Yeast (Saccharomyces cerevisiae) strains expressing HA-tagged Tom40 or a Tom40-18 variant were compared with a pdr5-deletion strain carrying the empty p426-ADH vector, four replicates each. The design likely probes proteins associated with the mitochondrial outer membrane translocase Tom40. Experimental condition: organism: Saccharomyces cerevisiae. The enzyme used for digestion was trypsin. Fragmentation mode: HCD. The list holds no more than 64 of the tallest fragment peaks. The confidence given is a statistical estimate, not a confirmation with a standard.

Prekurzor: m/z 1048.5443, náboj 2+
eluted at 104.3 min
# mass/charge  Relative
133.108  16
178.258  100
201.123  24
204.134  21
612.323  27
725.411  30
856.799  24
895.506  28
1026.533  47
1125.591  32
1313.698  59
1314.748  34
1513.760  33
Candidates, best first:
1. LPENESLSTVMGILGSGVHR (90%)
Mods: none
Monoisotopic mass: 2095.0732 Da
Precursor mass error: +0.4 ppm
Explained intensity: 45%
Cleavages seen: 5 of 19
Precursor neutral mass: 2095.074 Da
Residues the ladder does not order: L1-L7, S8-V10, G12-I13, G15-R20
Peak labels:
- y13, 1313.698
- y10, 1026.533
- y7, 725.411
- y9, 895.506
- y6, 612.323
- internal SL, 201.123